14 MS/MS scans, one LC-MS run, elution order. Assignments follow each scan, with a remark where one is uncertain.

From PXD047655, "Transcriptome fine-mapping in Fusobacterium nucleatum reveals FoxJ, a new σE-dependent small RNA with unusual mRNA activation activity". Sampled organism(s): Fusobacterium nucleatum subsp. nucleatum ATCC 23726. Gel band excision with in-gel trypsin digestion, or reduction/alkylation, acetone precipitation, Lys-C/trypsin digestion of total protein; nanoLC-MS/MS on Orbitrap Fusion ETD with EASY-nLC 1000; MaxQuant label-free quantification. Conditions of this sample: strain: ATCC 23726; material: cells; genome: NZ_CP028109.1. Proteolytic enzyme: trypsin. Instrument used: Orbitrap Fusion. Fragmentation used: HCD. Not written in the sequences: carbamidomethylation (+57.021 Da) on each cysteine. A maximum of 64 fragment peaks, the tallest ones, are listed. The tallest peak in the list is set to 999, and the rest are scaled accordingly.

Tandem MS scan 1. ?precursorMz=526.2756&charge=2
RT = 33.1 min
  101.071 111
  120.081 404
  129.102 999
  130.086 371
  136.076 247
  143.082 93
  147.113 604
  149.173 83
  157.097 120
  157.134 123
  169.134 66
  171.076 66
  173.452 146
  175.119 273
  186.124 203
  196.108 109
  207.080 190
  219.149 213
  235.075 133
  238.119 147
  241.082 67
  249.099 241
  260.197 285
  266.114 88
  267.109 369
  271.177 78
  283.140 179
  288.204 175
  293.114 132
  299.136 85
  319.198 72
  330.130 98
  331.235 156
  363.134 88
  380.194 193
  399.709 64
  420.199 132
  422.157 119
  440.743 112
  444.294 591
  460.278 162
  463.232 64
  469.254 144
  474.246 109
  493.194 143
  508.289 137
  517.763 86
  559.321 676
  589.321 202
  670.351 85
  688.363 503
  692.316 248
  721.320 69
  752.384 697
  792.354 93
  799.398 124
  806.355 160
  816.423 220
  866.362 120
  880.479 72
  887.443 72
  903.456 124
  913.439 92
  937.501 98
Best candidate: NGKYEEALK
Confidence: 99%
Modifications: none | Bond coverage: 8 of 8 | Neutral mass: 1050.537 Da
Matched peaks: 147.113: y1 +K, 260.197: y2 +L, 331.235: y3 +A, 460.278: y4 +E, 589.321: y5 +E, 752.384: y6 +Y, 880.479: y7 +K, 440.743: y7 2+, 937.501: y8 +G, 469.254: y8 2+, 463.232: b4, 721.320: b6 +EE, 792.354: b7 +A, 129.102: y1-H2O, 130.086: y1-NH3, 283.140: b3-NH3, 517.763: precursor-NH3 2+, 330.130: EEA internal, 422.157: YEE internal, 493.194: YEEA internal, 136.076: Imm-Y

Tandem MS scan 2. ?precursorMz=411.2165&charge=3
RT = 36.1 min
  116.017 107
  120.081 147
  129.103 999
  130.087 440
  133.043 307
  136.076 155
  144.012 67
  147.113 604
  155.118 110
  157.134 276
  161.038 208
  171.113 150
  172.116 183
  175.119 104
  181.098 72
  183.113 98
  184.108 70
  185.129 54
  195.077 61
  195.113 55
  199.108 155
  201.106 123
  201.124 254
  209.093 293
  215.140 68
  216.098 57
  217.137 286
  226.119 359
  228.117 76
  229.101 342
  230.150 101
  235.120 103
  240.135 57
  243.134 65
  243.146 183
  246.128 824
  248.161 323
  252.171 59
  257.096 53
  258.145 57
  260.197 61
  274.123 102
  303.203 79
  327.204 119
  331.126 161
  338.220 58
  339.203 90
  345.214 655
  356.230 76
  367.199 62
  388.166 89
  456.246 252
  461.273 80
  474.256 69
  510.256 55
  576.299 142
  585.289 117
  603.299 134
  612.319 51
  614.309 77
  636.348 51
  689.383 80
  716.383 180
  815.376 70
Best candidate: CINKLEEPTK
Confidence: 99%
Modifications: only the fixed ones | Bond coverage: 8 of 9 | Neutral mass: 1230.628 Da
Matched peaks: 147.113: y1 +K, 248.161: y2 +T, 345.214: y3 +P, 474.256: y4 +E, 603.299: y5 +E, 716.383: y6 +L, 274.123: b2 +CI, 388.166: b3 +N, 129.103: y1-H2O, 130.087: y1-NH3, 230.150: y2-H2O, 327.204: y3-H2O, 456.246: y4-H2O, 585.289: y5-H2O, 612.319: b5-NH3, 133.043: a1, 246.128: a2, 356.230: INK internal

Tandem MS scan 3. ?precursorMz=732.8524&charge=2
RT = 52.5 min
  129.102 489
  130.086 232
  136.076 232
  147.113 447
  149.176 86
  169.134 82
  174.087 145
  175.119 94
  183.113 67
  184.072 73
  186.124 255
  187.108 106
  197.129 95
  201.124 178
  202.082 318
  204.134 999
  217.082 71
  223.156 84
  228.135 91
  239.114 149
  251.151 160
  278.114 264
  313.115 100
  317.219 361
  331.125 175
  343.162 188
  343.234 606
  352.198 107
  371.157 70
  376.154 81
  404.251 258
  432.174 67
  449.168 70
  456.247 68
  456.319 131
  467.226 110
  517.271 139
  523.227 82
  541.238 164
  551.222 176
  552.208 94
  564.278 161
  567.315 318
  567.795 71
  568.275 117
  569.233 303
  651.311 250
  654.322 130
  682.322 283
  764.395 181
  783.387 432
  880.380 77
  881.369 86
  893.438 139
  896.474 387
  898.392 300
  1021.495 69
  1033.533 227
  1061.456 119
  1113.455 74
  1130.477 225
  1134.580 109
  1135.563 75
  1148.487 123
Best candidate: NSETHLTDYSLGK
Confidence: 99%
Modifications: none | Bond coverage: 10 of 12 | Neutral mass: 1463.690 Da
Matched peaks: 147.113: y1 +K, 204.134: y2 +G, 317.219: y3 +L, 404.251: y4 +S, 567.315: y5 +Y, 783.387: y7 +TD, 896.474: y8 +L, 1033.533: y9 +H, 517.271: y9 2+, 1134.580: y10 +T, 567.795: y10 2+, 202.082: b2 +NS, 331.125: b3 +E, 432.174: b4 +T, 569.233: b5 +H, 682.322: b6 +L, 898.392: b8 +TD, 1061.456: b9 +Y, 1148.487: b10 +S, 129.102: y1-H2O, 130.086: y1-NH3, 186.124: y2-H2O, 187.108: y2-NH3, 184.072: b2-H2O, 313.115: b3-H2O, 551.222: b5-H2O, 552.208: b5-NH3, 880.380: b8-H2O, 881.369: b8-NH3, 1130.477: b10-H2O, 174.087: a2, 541.238: a5, 654.322: a6, 183.113: SL-H2O internal, 201.124: SL internal, 217.082: SE internal, 223.156: HL-CO internal, 239.114: TH internal, 251.151: HL internal, 352.198: THL internal, 467.226: HLTD internal, 136.076: Imm-Y

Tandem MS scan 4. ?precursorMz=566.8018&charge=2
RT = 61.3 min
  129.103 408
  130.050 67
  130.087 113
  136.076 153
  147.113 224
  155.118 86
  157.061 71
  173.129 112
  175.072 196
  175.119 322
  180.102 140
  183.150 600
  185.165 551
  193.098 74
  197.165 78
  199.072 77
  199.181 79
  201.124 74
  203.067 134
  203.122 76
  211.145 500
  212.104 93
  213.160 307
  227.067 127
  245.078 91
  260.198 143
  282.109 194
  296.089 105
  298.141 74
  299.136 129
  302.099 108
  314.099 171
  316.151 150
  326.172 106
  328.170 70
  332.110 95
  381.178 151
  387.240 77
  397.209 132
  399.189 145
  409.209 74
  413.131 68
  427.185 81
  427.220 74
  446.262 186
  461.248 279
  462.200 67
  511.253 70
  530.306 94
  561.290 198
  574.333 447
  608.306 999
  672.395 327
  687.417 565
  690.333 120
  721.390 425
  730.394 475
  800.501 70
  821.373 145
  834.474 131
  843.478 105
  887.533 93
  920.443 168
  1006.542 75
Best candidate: IVVMEDGEIK
Confidence: 99%
Modifications: none | Bond coverage: 7 of 9 | Neutral mass: 1131.589 Da
Matched peaks: 147.113: y1 +K, 260.198: y2 +I, 446.262: y4 +GE, 561.290: y5 +D, 690.333: y6 +E, 821.373: y7 +M, 920.443: y8 +V, 213.160: b2 +IV, 129.103: y1-H2O, 130.087: y1-NH3, 185.165: a2
Probable co-eluting peptide: DSPIIPNSYK, charge 2, m/z 567.30; its peaks: 203.067: b2, 397.209: y3, 511.253: y4, 608.306: y5, 721.390: y6, 834.474: y7

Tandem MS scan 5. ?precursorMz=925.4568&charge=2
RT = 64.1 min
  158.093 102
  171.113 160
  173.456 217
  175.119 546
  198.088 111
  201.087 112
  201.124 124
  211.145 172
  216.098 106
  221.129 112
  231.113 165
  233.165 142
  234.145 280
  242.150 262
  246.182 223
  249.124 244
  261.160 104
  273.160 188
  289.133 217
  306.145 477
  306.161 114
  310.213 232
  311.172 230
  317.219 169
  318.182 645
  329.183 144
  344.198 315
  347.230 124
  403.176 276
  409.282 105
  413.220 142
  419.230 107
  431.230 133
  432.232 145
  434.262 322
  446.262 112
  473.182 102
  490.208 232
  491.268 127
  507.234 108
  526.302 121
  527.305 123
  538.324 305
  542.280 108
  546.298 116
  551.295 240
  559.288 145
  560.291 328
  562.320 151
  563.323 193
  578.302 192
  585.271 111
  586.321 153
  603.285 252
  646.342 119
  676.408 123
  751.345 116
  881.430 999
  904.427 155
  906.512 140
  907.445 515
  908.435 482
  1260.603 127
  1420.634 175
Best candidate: GLFLCNNKEEAQEAVK
Confidence: 90%
Modifications: only the fixed ones | Bond coverage: 6 of 15 | Neutral mass: 1848.899 Da
Matched peaks: 246.182: y2 +VK, 317.219: y3 +A, 446.262: y4 +E, 171.113: b2 +GL, 318.182: b3 +F, 603.285: b10 2+

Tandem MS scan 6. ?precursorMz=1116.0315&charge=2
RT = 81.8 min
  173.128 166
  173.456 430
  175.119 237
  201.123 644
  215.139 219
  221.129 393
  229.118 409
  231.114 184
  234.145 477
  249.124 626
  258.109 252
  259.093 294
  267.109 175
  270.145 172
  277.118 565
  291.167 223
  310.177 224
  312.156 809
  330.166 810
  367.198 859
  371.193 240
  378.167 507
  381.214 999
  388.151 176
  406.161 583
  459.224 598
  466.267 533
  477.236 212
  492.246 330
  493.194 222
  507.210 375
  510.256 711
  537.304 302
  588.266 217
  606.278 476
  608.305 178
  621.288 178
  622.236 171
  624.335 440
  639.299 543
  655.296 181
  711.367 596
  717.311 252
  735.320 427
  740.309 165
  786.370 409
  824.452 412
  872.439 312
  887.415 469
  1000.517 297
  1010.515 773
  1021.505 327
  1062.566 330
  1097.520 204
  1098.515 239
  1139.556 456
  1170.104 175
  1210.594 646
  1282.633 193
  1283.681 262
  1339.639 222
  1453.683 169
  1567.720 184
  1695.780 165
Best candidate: LSSTFGANNEAEGELSSAVGYK
Confidence: 99%
Modifications: none | Bond coverage: 15 of 21 | Neutral mass: 2230.048 Da
Matched peaks: 310.177: y2 +YK, 367.198: y3 +G, 466.267: y4 +V, 537.304: y5 +A, 624.335: y6 +S, 711.367: y7 +S, 824.452: y8 +L, 1010.515: y10 +GE, 1139.556: y11 +E, 1210.594: y12 +A, 1339.639: y13 +E, 1453.683: y14 +N, 1567.720: y15 +N, 1695.780: y17 +GA, 201.123: b2 +LS, 270.145: b3-H2O, 371.193: b4-H2O, 173.128: a2, 258.109: AEG internal, 312.156: ELS-H2O internal, 330.166: ELS internal

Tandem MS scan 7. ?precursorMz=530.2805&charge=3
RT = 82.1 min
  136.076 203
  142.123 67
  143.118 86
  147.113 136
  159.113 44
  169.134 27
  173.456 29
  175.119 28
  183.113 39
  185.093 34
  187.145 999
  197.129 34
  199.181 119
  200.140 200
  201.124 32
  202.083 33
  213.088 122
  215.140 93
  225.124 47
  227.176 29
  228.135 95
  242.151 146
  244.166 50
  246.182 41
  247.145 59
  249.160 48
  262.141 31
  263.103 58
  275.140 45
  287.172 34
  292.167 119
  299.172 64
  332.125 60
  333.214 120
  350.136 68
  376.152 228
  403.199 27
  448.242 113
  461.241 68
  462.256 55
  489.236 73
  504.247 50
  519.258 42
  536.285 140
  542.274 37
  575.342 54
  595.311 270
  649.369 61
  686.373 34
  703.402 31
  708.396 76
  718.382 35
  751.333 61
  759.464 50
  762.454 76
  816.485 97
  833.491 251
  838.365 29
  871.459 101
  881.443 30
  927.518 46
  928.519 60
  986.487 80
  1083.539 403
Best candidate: TIYKPDYIFDSVK
Confidence: 99%
Modifications: none | Bond coverage: 10 of 12 | Neutral mass: 1587.820 Da
Matched peaks: 147.113: y1 +K, 246.182: y2 +V, 333.214: y3 +S, 448.242: y4 +D, 595.311: y5 +F, 708.396: y6 +I, 871.459: y7 +Y, 986.487: y8 +D, 1083.539: y9 +P, 542.274: y9 2+, 215.140: b2 +TI, 718.382: b6, 881.443: b7 +Y, 197.129: b2-H2O, 187.145: a2, 185.093: PD-CO internal, 213.088: PD internal, 263.103: FD internal, 292.167: YK internal, 332.125: FDS-H2O internal, 350.136: FDS internal, 376.152: PDY internal, 489.236: PDYI internal, 504.247: YKPD internal, 751.333: PDYIFD internal, 136.076: Imm-Y
Probable co-eluting peptide: LQIQLSLDK, charge 2, m/z 529.32; its peaks: 242.151: b2, 262.141: y2, 462.256: y4, 575.342: y5, 703.402: y6, 816.485: y7

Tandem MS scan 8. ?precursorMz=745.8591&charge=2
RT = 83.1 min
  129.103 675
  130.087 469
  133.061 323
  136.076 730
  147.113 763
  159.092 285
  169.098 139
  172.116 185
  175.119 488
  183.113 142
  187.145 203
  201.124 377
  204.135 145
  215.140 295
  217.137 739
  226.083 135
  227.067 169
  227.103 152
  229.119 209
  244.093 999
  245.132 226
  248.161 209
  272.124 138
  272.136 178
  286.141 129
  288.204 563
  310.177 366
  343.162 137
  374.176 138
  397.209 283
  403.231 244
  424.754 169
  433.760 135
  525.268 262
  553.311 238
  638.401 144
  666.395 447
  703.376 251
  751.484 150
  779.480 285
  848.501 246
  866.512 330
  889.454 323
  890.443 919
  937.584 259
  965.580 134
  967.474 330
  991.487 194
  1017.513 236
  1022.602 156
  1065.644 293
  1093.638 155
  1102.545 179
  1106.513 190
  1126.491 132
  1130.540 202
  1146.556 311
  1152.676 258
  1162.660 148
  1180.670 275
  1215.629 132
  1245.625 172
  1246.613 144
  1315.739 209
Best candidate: MIEFIDMEHTPK
Confidence: 80%
Neutral mass: 1489.704 Da
Matched peaks: 147.113: y1 +K, 245.132: b2 +MI, 374.176: b3 +E, 129.103: y1-H2O, 130.087: y1-NH3, 217.137: a2
Probable co-eluting peptide: RDLPAILSVGASYK, charge 2, m/z 745.42; its peaks: 272.136: b2, 310.177: y2, 397.209: y3, 525.268: y5, 553.311: b5, 666.395: b6, 779.480: b7, 866.512: b8, 965.580: b9, 1022.602: b10, 1093.638: b11, 1180.670: b12

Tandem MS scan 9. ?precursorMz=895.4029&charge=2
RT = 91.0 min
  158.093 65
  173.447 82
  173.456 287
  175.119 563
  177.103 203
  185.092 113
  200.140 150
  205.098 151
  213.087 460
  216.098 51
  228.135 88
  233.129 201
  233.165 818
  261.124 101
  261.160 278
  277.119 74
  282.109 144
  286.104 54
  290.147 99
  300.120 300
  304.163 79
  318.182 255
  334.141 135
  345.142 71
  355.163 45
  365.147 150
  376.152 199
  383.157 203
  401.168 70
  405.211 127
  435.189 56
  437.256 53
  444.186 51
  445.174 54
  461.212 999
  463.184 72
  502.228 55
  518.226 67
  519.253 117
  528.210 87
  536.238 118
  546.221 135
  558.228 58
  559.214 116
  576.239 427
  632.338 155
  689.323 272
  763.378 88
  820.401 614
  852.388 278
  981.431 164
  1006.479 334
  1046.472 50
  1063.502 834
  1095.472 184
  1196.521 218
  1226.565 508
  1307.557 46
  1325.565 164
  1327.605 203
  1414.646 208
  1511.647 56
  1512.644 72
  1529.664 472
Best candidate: YPDSTYGWGMLNTER
Confidence: 90%
Modifications: none | Bond coverage: 13 of 14 | Neutral mass: 1788.791 Da
Matched peaks: 175.119: y1 +R, 304.163: y2 +E, 405.211: y3 +T, 519.253: y4 +N, 632.338: y5 +L, 763.378: y6 +M, 820.401: y7 +G, 1006.479: y8 +W, 1063.502: y9 +G, 1226.565: y10 +Y, 1327.605: y11 +T, 1414.646: y12 +S, 1529.664: y13 +D, 261.124: b2 +YP, 376.152: b3 +D, 463.184: b4 +S, 158.093: y1-NH3, 502.228: y4-NH3, 1046.472: y9-NH3, 1512.644: y13-NH3, 445.174: b4-H2O, 546.221: b5-H2O, 233.129: a2, 435.189: a4, 185.092: PD-CO internal, 200.140: LN-CO internal, 213.087: PD internal, 216.098: NT internal, 228.135: LN internal, 282.109: PDS-H2O internal, 300.120: PDS internal, 345.142: NTE internal, 401.168: PDST internal

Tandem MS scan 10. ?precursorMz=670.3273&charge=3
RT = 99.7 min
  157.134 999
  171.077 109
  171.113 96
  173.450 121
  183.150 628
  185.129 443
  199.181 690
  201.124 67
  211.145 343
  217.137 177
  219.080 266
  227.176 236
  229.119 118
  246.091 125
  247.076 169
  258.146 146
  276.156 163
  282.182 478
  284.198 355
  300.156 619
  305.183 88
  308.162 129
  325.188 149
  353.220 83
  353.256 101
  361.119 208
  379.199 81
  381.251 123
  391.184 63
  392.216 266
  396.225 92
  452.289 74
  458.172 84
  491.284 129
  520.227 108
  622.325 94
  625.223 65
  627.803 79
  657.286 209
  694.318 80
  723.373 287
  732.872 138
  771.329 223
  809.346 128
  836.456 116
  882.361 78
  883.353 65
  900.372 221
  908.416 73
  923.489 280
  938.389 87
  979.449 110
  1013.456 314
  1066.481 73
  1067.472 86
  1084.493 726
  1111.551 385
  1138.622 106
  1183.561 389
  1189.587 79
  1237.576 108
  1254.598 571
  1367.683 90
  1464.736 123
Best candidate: ALDMNPIAVALENHEDEK
Confidence: 99%
Modifications: none | Bond coverage: 14 of 17 | Neutral mass: 2007.960 Da
Matched peaks: 276.156: y2 +EK, 391.184: y3 +D, 520.227: y4 +E, 657.286: y5 +H, 771.329: y6 +N, 900.372: y7 +E, 1013.456: y8 +L, 1084.493: y9 +A, 1183.561: y10 +V, 1254.598: y11 +A, 627.803: y11 2+, 1367.683: y12 +I, 1464.736: y13 +P, 732.872: y13 2+, 185.129: b2 +AL, 300.156: b3 +D, 258.146: y2-H2O, 882.361: y7-H2O, 883.353: y7-NH3, 1066.481: y9-H2O, 1067.472: y9-NH3, 1237.576: y11-NH3, 157.134: a2, 171.113: AV internal, 183.150: PI-CO internal, 201.124: LD-CO internal, 211.145: PI internal, 219.080: DM-CO internal, 229.119: LD internal, 246.091: MN internal, 247.076: DM internal, 282.182: PIA internal, 325.188: NPI internal, 361.119: DMN internal, 381.251: PIAV internal, 396.225: NPIA internal, 452.289: PIAVA internal, 458.172: DMNP internal
Probable co-eluting peptide: LLGMSITMVSSAK, charge 2, m/z 669.36; its peaks: 227.176: b2, 284.198: b3, 305.183: y3, 392.216: y4, 491.284: y5, 622.325: y6, 723.373: y7, 836.456: y8, 923.489: y9, 1111.551: y11

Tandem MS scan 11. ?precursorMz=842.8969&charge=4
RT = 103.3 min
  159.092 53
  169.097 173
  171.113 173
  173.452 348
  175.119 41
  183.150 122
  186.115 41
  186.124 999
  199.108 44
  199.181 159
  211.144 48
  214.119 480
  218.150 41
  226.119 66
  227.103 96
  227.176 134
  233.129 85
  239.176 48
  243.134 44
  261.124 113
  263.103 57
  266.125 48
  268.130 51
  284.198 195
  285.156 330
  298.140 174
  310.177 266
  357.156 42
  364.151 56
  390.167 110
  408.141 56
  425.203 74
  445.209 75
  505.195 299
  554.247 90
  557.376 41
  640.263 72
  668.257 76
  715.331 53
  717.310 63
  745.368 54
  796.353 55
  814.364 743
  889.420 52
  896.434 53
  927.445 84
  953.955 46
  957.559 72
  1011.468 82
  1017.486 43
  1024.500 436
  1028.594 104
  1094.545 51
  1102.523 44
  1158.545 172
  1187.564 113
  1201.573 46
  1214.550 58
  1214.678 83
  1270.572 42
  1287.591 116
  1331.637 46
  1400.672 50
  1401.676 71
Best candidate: NVAVFDTAFHQTMKPEAFM[Oxidation]YPLPYEDYK
Confidence: 80%
Alternatives: NVAVFDTAFHQTM[Oxidation]KPEAFMYPLPYEDYK - 10%
The peaks do not settle the modification site.
Neutral mass: 3367.558 Da
Matched peaks under the best match: 310.177: y2 +YK, 425.203: y3 +D, 554.247: y4 +E, 717.310: y5 +Y, 814.364: y6 +P, 927.445: y7 +L, 1024.500: y8 +P, 1187.564: y9 +Y, 953.955: y15 2+, 214.119: b2 +NV, 285.156: b3 +A, 1102.523: b10, 1331.637: b12 +QT, 796.353: y6-H2O, 268.130: b3-NH3, 186.124: a2, 171.113: VA internal, 183.150: PL-CO internal, 199.108: PE-CO internal, 211.144: PL internal, 227.103: PE internal, 233.129: YP-CO internal, 261.124: YP internal, 263.103: FD internal, 266.125: HQ internal, 298.140: PEA internal, 364.151: FDT internal, 390.167: PYE internal, 408.141: YED internal, 445.209: PEAF internal, 505.195: PYED internal, 668.257: PYEDY internal, 715.331: PLPYED internal

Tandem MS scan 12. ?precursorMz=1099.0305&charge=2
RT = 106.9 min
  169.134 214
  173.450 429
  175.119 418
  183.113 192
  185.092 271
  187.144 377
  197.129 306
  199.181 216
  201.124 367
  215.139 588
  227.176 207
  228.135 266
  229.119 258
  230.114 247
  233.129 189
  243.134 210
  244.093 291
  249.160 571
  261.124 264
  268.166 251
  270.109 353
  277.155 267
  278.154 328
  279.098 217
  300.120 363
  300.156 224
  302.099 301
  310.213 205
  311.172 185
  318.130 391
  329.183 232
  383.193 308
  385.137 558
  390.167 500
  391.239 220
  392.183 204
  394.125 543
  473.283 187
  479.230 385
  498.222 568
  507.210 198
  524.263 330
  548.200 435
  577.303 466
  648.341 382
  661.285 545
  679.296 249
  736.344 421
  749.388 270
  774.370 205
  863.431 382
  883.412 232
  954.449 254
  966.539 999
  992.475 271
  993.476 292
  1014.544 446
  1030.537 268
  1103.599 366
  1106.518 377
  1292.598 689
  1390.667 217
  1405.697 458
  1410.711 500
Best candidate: IYDDATLIWNENTAGEIMK
Confidence: 99%
Modifications: none | Bond coverage: 13 of 18 | Neutral mass: 2196.046 Da
Matched peaks: 278.154: y2 +MK, 391.239: y3 +I, 577.303: y5 +GE, 648.341: y6 +A, 749.388: y7 +T, 863.431: y8 +N, 992.475: y9 +E, 1106.518: y10 +N, 1292.598: y11 +W, 277.155: b2 +IY, 392.183: b3 +D, 507.210: b4 +D, 679.296: b6 +AT, 261.124: y2-NH3, 661.285: b6-H2O, 774.370: b7-H2O, 249.160: a2, 230.114: TAG internal, 300.156: GEI internal, 302.099: DDA internal, 394.125: YDD internal, 993.476: y9 isotope

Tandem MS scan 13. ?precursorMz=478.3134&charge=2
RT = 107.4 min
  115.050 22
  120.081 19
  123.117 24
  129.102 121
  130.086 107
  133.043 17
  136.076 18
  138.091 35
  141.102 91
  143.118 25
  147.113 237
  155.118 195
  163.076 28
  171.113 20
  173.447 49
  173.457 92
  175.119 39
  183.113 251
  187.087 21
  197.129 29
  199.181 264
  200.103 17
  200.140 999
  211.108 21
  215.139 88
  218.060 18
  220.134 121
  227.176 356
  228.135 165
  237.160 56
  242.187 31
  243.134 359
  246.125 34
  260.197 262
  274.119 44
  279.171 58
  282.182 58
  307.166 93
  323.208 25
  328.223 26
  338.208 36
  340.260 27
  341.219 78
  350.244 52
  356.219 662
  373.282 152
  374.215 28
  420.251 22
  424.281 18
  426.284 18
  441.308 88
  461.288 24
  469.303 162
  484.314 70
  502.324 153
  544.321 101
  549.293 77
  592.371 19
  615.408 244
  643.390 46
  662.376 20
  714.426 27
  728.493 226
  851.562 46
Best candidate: NLLLEIIK
Confidence: 45%
Alternatives: NIILELIK - 45%; NIILELLK - 5%
The sequence fits with Ile and with Leu.
Neutral mass: 954.612 Da
Matched peaks under the best match: 147.113: y1 +K, 260.197: y2 +I, 373.282: y3 +I, 502.324: y4 +E, 615.408: y5 +L, 728.493: y6 +L, 228.135: b2 +NL, 341.219: b3 +L, 129.102: y1-H2O, 130.086: y1-NH3, 242.187: y2-H2O, 484.314: y4-H2O, 211.108: b2-NH3, 323.208: b3-H2O, 200.140: a2, 199.181: LL-CO internal, 215.139: LE-CO internal, 227.176: LL internal, 243.134: LE internal, 338.208: LLE-H2O internal, 340.260: LLL internal, 356.219: LLE internal, 469.303: LLLE internal

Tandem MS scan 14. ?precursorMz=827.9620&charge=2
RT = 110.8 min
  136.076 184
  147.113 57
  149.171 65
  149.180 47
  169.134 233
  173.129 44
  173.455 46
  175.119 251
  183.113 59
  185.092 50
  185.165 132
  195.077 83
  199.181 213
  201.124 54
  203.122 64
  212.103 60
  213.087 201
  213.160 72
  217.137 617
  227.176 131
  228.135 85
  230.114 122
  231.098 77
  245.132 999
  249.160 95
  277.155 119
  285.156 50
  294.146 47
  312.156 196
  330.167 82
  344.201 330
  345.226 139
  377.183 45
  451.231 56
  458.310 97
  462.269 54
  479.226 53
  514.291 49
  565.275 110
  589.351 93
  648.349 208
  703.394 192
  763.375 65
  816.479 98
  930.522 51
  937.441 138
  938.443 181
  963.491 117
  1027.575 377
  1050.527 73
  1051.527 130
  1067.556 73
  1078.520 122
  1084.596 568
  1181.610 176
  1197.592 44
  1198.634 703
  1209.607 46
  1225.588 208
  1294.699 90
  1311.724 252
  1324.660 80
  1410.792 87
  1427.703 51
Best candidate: IMVINGPNLNMLGIR
Confidence: 99%
Modifications: none | Bond coverage: 12 of 14 | Neutral mass: 1653.909 Da
Matched peaks: 175.119: y1 +R, 345.226: y3 +GI, 458.310: y4 +L, 589.351: y5 +M, 703.394: y6 +N, 816.479: y7 +L, 930.522: y8 +N, 1027.575: y9 +P, 514.291: y9 2+, 1084.596: y10 +G, 1198.634: y11 +N, 1311.724: y12 +I, 1410.792: y13 +V, 245.132: b2 +IM, 344.201: b3 +V, 1181.610: y11-NH3, 1294.699: y12-NH3, 217.137: a2, 185.165: VI-CO internal, 212.103: PN internal, 213.160: VI internal, 228.135: IN internal, 285.156: ING internal
Probable co-eluting peptide: IITQFLGSLDNFER, charge 2, m/z 826.94; its peaks: 227.176: b2, 451.231: y3, 565.275: y4, 937.441: y8, 1050.527: y9, 1197.592: y10